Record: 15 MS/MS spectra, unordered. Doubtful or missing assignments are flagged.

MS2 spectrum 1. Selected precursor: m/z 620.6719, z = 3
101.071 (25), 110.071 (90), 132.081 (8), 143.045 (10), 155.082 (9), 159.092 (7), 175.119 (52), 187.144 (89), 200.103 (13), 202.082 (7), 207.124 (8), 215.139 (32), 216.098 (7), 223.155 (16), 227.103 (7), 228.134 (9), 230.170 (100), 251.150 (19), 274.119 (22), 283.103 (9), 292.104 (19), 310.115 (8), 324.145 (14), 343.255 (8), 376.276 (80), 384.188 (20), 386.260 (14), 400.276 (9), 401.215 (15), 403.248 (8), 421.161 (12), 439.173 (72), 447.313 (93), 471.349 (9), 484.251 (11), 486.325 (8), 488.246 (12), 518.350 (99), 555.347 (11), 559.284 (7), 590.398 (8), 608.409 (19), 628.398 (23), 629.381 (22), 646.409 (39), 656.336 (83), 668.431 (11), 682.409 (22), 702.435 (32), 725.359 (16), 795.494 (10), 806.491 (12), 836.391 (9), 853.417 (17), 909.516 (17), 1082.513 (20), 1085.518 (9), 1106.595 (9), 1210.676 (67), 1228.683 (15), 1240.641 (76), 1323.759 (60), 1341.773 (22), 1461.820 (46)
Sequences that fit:
#1 TIAQGNLSNTDVQAAK(+229.16) (highly likely)
Theoretical neutral mass: 1858.9951 Da
Organism: Homo sapiens
Precursor neutral mass: 1858.994 Da
Order taken from the database: T1-I2, A3-V12
Marked peaks:
immonium Q 101.071
a2 187.144
b2 215.139
whole tag 230.170
y1 376.276
y2 447.313
y3 518.350
y4-H2O 628.398
y4-NH3 629.381
y4 646.409

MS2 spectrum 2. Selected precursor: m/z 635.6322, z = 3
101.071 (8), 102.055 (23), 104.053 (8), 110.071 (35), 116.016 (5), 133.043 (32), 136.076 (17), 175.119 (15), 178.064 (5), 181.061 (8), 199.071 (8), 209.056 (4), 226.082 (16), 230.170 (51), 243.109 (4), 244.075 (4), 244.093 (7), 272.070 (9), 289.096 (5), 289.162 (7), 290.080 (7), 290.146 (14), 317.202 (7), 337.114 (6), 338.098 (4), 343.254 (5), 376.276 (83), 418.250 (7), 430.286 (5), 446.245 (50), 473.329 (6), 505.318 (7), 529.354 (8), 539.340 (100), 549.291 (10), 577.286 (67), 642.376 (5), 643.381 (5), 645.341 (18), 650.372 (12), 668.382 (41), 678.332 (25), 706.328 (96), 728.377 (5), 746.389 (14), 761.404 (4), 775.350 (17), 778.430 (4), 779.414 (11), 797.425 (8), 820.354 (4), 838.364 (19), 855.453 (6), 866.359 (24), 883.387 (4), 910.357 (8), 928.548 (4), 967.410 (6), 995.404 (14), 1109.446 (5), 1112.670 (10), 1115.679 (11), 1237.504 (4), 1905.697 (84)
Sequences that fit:
#1 (+229.16)-SEMEC(+57.02)Q(+0.98)NQEYK(+229.16) (highly likely)
#2 (+229.16)-SEMEC(+57.02)QN(+0.98)QEYK(+229.16) (less likely)
Theoretical neutral mass: 1903.8698 Da
Organism: Homo sapiens
Precursor neutral mass: 1903.875 Da
Order taken from the database: none
Marked peaks (top candidate):
immonium Q 101.071
immonium E 102.055
immonium M 104.053
immonium C(cam) 133.043
immonium Y 136.076
whole tag 230.170
int(NQ) 243.109
int(Q(+0.98)N) 244.093
int(EC(+57.02)-H2O) 272.070
int(EC(+57.02)) 290.080
b1 317.202
y1 376.276
a2 418.250
b2 446.245
y2 539.340
a3 549.291
b3 577.286
y3-H2O 650.372
y3 668.382
a4 678.332
b4 706.328
y4-H2O 778.430
y4-NH3 779.414
a5 838.364
b5 866.359
a6 967.410
b6 995.404
b7 1109.446
b8 1237.504

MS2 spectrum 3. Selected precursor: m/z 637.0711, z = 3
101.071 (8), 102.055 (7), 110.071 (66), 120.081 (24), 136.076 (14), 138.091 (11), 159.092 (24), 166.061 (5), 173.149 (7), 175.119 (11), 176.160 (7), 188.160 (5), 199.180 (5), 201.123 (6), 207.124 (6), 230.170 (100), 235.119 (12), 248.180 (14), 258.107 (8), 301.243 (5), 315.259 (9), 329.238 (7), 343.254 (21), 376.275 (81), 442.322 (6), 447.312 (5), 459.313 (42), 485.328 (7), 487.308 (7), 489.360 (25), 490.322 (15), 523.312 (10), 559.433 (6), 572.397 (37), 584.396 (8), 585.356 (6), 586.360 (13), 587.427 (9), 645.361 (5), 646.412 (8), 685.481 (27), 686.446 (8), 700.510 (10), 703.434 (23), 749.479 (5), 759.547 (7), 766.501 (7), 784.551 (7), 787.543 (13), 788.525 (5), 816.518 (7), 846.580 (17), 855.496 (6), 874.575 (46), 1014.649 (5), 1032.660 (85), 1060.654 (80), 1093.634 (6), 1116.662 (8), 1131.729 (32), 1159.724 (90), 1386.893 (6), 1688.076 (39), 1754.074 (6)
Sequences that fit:
#1 (+229.16)-K(+229.16)LSSWVLLM(+15.99)K(+229.16) at M+1 (almost certain)
Theoretical neutral mass: 1907.1887 Da
Organism: Homo sapiens
Precursor neutral mass: 1908.191 Da (M+1 peak)
Order taken from the database: none
Marked peaks:
immonium W 159.092
whole tag 230.170
y1 376.275
y2-CH4SO 459.313
y2 523.312
a1 559.433
y3-CH4SO 572.397
b1 587.427
y4-CH4SO 685.481
b2 700.510
y4 749.479
a3 759.547
y5-CH4SO 784.551
b3 787.543
a4 846.580
b4 874.575
a5 1032.660
b5 1060.654
a6 1131.729
b6 1159.724

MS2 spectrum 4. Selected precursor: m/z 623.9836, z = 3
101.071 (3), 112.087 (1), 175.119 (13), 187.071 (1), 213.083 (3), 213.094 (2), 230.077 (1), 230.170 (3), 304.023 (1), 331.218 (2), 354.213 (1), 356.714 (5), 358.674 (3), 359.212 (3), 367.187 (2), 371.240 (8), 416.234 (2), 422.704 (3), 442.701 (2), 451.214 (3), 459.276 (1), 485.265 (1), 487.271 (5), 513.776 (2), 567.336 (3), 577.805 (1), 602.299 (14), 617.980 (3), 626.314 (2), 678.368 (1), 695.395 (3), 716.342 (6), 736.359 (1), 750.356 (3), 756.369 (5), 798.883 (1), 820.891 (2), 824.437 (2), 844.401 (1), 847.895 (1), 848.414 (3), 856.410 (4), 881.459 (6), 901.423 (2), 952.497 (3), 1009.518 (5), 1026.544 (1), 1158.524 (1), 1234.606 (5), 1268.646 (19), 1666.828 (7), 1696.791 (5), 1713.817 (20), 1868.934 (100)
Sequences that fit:
#1 (+229.16)-EGADNQGAGEQGRPVR (almost certain)
Theoretical neutral mass: 1868.9292 Da
Organism: Homo sapiens
Precursor neutral mass: 1868.929 Da
Order taken from the database: A8-E10, Q11-R13
Marked peaks:
immonium Q 101.071
immonium R-NH3 112.087
y1 175.119
int(AD) 187.071
int(DN) 230.077
whole tag 230.170
a1 331.218
y3-NH3 354.213
y6²⁺ 356.714
b1 359.212
y3 371.240
b2 416.234
a3 459.276
y9²⁺ 485.265
b3 487.271
y10²⁺ 513.776
y5-NH3 567.336
y11²⁺ 577.805
b4 602.299
parent-H2O³⁺ 617.980
y12-NH3²⁺ 626.314
y6-NH3 695.395
b5 716.342
b13²⁺ 750.356
y15²⁺ 756.369
b14²⁺ 798.883
y7-NH3 824.437
b6 844.401
b15²⁺ 848.414
y8-NH3 881.459
b7 901.423
y9-NH3 952.497
y10-NH3 1009.518
y10 1026.544
b10 1158.524
y12 1268.646

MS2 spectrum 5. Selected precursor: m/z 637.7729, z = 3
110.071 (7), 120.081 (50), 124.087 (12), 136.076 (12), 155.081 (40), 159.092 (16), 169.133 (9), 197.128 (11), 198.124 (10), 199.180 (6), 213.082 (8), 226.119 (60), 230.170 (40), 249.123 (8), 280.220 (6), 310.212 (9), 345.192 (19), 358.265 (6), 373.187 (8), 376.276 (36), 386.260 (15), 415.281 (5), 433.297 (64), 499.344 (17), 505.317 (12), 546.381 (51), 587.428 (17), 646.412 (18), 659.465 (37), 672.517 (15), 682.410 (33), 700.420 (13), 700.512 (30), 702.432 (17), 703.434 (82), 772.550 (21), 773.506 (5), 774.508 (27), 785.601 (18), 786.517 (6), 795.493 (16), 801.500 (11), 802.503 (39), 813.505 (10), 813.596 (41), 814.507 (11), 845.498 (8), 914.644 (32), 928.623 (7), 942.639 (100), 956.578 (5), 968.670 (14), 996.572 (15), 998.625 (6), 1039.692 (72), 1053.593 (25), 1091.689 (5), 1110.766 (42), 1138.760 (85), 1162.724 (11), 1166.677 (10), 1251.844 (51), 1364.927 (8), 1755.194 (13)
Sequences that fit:
#1 (+229.16)-K(+229.16)QPLRGIGILK(+229.16) at M+1 (about even)
Precursor neutral mass: 1910.297 Da (M+1 peak)
Marked peaks:
whole tag 230.170
y1-H2O 358.265
y1 376.276
b1 587.428
b8-NH3²⁺ 646.412
y4 659.465
y5 772.550

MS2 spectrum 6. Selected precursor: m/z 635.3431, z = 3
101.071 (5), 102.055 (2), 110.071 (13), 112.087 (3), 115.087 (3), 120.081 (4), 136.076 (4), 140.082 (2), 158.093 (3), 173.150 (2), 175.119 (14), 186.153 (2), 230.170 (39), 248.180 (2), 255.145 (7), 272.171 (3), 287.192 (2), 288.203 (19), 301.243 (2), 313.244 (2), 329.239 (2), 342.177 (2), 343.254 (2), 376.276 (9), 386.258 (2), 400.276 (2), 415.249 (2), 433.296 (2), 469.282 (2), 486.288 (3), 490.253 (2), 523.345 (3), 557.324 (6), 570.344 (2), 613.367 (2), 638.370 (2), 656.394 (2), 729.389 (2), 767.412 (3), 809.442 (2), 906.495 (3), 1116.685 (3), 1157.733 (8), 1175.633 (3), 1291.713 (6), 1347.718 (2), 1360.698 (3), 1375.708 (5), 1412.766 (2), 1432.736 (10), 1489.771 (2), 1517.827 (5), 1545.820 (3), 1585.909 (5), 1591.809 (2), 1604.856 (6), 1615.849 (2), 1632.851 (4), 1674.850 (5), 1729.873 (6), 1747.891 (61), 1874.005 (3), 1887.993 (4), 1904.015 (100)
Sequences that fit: none found
Precursor neutral mass: 1903.007 Da

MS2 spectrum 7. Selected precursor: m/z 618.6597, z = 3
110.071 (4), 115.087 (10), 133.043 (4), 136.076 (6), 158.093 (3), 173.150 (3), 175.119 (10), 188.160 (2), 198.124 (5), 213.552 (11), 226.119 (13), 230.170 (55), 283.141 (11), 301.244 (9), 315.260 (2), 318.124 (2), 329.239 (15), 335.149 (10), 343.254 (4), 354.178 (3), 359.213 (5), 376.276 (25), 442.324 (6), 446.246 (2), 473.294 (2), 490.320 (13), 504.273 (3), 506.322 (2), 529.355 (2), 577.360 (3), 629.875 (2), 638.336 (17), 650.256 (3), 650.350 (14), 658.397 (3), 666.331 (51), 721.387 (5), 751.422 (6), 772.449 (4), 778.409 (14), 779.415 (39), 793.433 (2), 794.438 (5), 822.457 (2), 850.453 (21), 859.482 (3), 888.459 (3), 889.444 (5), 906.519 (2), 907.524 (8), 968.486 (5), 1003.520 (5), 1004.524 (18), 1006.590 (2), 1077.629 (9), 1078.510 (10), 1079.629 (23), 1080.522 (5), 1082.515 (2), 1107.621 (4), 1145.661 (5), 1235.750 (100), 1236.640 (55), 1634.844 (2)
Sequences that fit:
#1 (+229.16)-ESGYIAPQGAC(+57.02)NK(+229.16) at M+1 (almost certain)
Theoretical neutral mass: 1851.9555 Da
Organism: Homo sapiens
Precursor neutral mass: 1852.957 Da (M+1 peak)
Order taken from the database: G3-Y4, P7-Q8
Marked peaks:
immonium C(cam) 133.043
immonium Y 136.076
whole tag 230.170
int(PQG) 283.141
int(APQG) 354.178
b1 359.213
y1 376.276
b2 446.246
y2-NH3 473.294
y2 490.320
a4 638.336
y3 650.350
b4 666.331
y4 721.387
a5 751.422
y5 778.409
b5 779.415
a6 822.457
b6 850.453
y6-NH3 889.444
y7 1003.520
y7 isotope 1004.524

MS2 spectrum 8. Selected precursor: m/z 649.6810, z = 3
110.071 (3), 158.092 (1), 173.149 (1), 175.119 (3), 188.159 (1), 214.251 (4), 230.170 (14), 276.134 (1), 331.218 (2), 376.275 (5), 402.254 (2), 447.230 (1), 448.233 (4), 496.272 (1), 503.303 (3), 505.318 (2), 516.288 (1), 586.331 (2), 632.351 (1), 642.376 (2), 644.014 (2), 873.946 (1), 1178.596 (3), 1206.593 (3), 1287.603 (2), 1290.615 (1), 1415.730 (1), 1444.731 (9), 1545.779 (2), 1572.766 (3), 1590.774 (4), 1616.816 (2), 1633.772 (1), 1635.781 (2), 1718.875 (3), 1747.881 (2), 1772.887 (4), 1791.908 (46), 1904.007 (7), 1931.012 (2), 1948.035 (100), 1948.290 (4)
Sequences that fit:
#1 (+229.16)-TATPQQAQEVHEK(+229.16) with a sodium ion in place of a proton (+21.982 Da) (unlocalised) (about even)
Precursor neutral mass: 1946.021 Da
Marked peaks:
immonium H 110.071
whole tag 230.170
b1 331.218
y1 376.275
b2 402.254
b3 503.303
y2 505.318
y3 642.376
a9 1178.596
b9 1206.593
y10 1444.731
y11 1545.779
y12 1616.816

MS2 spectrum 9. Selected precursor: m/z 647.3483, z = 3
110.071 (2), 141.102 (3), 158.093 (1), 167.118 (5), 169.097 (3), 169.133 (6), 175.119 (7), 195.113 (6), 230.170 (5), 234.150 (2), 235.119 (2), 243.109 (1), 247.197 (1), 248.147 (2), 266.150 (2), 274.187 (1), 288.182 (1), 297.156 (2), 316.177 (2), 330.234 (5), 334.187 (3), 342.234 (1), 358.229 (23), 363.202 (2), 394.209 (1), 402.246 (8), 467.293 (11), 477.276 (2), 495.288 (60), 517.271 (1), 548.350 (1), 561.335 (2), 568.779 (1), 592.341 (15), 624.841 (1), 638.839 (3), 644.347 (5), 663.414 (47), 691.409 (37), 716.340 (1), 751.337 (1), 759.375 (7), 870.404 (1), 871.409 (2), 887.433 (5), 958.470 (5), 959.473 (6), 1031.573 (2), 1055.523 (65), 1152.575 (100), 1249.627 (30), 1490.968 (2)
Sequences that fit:
#1 (+229.16)-QHPVPPPAQNQN(+0.98)QVR (about even)
#2 (+229.16)-QHPVPPPAQN(+0.98)QNQVR (about even)
Organism: Homo sapiens
Precursor neutral mass: 1939.023 Da
Marked peaks (top candidate):
immonium H 110.071
int(PA-CO) 141.102
y1-NH3 158.093
int(PP-CO) 167.118
int(PA) 169.097
y1 175.119
int(PP) 195.113
whole tag 230.170
int(HP) 235.119
int(QN) 243.109
b2²⁺ 248.147
int(PPA) 266.150
y2 274.187
int(PAQ) 297.156
a1 330.234
int(HPV) 334.187
b1 358.229
int(PPPA) 363.202
int(PPAQ) 394.209
y3 402.246
a2 467.293
b2-H2O 477.276
b2 495.288
y4 517.271
b3 592.341
a4 663.414
b4 691.409
y6 759.375
y7-NH3 870.404
y7 887.433
y8 958.470
y9 1055.523
y10 1152.575
y11 1249.627

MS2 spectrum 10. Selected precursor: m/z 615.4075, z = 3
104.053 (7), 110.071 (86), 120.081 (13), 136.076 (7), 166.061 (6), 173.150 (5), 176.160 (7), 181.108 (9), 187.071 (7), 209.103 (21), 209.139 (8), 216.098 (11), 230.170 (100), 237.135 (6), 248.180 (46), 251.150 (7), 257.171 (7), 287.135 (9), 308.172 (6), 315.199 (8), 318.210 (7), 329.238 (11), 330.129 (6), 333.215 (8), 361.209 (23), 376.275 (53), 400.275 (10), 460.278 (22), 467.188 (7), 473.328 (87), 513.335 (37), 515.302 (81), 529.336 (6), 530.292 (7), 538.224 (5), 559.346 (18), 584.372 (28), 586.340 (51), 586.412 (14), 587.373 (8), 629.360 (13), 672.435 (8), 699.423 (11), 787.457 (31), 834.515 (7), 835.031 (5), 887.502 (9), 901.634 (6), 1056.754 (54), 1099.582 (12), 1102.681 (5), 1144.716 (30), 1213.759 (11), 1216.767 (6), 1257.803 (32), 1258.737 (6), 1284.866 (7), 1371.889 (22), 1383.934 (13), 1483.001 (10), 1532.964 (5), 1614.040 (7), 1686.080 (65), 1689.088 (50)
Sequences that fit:
#1 (+229.16)-MVVLDK(+229.16)LLPK(+229.16) at M+1 (almost certain)
Theoretical neutral mass: 1842.1985 Da
Organism: Homo sapiens
Precursor neutral mass: 1843.201 Da (M+1 peak)
Order taken from the database: none
Marked peaks:
immonium M 104.053
whole tag 230.170
a1 333.215
b1 361.209
y1 376.275
b2 460.278
y2 473.328
b3 559.346
y3 586.412
b4 672.435
b5 787.457
y5 1056.754
b6 1144.716
b7 1257.803
y7 1284.866
y8 1383.934
y9 1483.001

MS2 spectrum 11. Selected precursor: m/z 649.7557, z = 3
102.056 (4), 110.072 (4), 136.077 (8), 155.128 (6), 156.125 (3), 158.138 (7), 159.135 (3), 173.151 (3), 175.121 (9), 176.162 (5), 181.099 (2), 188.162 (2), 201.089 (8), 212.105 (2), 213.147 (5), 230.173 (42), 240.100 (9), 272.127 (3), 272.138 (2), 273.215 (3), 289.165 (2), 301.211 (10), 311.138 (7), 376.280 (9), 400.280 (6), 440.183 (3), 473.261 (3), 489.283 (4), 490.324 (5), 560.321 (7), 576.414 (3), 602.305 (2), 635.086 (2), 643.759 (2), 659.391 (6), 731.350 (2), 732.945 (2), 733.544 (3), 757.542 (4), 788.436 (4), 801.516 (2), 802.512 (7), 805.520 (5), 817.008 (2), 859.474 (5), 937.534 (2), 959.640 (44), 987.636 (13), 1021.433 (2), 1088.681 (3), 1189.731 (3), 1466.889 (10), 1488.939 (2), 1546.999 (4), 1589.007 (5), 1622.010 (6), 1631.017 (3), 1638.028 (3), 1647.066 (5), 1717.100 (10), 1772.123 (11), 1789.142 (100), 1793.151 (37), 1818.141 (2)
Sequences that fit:
#1 (+229.16)-AVK(+229.16)TEPEK(+229.16)K(+229.16) at M+1 (almost certain)
Theoretical neutral mass: 1945.2383 Da
Organism: Homo sapiens
Precursor neutral mass: 1946.245 Da (M+1 peak)
Order taken from the database: P6-E7
Marked peaks:
immonium E 102.056
whole tag 230.173
a1 273.215
b1 301.211
y1 376.280
b2 400.280
y2 733.544
b3 757.542
y4 959.640
b5 987.636
y5 1088.681
y6 1189.731
y7 1546.999

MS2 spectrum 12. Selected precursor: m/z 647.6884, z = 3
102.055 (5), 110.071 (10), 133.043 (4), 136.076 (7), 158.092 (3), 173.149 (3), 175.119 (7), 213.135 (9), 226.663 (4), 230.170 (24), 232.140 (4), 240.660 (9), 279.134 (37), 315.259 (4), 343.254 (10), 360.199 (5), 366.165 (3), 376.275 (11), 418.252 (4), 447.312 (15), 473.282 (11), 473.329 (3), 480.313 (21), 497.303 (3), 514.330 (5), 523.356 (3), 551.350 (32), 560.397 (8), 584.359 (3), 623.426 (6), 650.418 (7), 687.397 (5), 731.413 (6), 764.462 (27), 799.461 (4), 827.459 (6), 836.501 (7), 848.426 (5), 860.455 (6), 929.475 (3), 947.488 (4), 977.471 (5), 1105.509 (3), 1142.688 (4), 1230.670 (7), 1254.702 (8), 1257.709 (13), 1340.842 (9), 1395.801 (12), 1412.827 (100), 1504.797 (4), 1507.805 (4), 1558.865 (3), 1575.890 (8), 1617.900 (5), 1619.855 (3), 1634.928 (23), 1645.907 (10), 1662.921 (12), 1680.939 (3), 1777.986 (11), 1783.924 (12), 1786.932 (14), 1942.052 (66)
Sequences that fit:
#1 (+229.16)-QRPSEIK(+229.16)DYSPY (more likely than not)
Precursor neutral mass: 1940.043 Da
Marked peaks:
immonium E 102.055
immonium Y 136.076
whole tag 230.170
y2 279.134
y3 366.165
b2-NH3 497.303
b2 514.330
a5 799.461
b5 827.459
b8-NH3 1395.801
b8 1412.827
b9-NH3 1558.865
b9 1575.890
a10 1634.928
b10-NH3 1645.907
b10 1662.921

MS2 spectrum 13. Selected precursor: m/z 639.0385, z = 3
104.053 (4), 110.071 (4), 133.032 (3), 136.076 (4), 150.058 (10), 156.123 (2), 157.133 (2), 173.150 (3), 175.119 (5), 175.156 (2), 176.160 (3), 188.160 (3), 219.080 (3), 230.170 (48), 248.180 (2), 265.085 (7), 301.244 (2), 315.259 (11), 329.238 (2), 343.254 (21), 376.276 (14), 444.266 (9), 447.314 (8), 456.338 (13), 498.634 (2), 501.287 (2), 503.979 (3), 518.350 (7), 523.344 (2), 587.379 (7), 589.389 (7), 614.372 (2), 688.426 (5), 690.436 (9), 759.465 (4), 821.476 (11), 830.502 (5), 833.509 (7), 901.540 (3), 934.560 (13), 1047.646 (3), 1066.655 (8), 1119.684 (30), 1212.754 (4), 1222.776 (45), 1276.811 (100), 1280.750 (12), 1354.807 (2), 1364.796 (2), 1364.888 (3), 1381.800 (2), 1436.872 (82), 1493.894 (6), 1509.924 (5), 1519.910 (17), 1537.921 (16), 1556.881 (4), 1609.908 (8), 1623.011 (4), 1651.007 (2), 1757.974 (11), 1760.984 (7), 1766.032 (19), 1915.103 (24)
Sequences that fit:
#1 (+229.16)-EAALQQAK(+229.16)EELAR (less likely)
Precursor neutral mass: 1914.094 Da
Marked peaks:
y1 175.119
whole tag 230.170
b3 501.287
b4 614.372
b8-H2O 1280.750
b10 1556.881
parent 1915.103

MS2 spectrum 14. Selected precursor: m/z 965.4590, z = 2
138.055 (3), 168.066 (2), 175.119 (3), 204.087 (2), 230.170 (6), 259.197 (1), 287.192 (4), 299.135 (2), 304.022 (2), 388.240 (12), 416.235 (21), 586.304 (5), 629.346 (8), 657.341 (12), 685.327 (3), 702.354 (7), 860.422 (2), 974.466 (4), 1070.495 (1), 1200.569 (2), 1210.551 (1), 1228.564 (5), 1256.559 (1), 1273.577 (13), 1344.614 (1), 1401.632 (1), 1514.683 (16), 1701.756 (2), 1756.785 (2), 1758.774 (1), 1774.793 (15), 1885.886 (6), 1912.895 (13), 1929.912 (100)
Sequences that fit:
#1 (+229.16)-GEP(+15.99)GAP(+15.99)GENGTP(+15.99)GQTGAR (more likely than not)
Precursor neutral mass: 1928.903 Da
Marked peaks:
y1 175.119
whole tag 230.170
a1 259.197
b1 287.192
int(P(+15.99)GQ) 299.135
a2 388.240
b2 416.235
b4 586.304
a5 629.346
b5 657.341
y7-NH3 685.327
y7 702.354
y9 860.422
y10 974.466
b9 1070.495
a11 1200.569
b11-H2O 1210.551
b11 1228.564
y13-NH3 1256.559
y13 1273.577
y14 1344.614
y15 1401.632
y16 1514.683
parent 1929.912

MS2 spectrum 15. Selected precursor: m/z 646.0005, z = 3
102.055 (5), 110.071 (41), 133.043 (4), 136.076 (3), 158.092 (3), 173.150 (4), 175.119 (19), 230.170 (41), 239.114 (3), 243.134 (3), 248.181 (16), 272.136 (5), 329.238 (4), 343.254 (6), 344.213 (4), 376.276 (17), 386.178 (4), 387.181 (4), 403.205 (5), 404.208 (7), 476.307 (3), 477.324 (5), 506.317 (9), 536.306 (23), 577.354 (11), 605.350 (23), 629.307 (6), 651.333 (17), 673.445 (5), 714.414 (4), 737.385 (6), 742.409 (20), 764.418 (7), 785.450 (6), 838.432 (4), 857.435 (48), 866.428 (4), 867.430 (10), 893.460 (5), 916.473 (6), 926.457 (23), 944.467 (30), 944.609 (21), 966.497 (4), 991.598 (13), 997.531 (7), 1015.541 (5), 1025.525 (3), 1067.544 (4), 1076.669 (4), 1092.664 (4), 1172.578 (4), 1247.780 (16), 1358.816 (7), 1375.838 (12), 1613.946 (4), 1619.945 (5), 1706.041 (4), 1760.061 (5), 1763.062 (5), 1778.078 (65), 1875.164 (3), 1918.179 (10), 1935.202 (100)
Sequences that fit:
#1 (+229.16)-VFEHDSVELN(+0.98)C(+57.02)K(+229.16) (almost certain)
Theoretical neutral mass: 1934.9814 Da
Organism: Homo sapiens
Precursor neutral mass: 1934.980 Da
Order taken from the database: none
Marked peaks:
immonium E 102.055
immonium H 110.071
immonium C(cam) 133.043
whole tag 230.170
b1 329.238
y1 376.276
b2 476.307
y2 536.306
a3 577.354
b3 605.350
y3 651.333
a4 714.414
b4 742.409
y4 764.418
b5 857.435
y5 893.460
a6 916.473
b6-H2O 926.457
b6 944.467
b7-H2O 1025.525
b8 1172.578

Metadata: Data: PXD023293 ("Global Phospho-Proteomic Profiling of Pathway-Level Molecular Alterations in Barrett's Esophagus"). The biological material was derived from Homo sapiens. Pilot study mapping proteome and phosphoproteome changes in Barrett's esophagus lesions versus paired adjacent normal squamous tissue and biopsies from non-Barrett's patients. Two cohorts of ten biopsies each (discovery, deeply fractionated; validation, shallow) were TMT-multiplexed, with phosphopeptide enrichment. Digestion was done with trypsin. These spectra were measured on Q Exactive HF-X. Peaks come from MaxQuant's processed lists, in which most multiply charged fragments are given as 1+.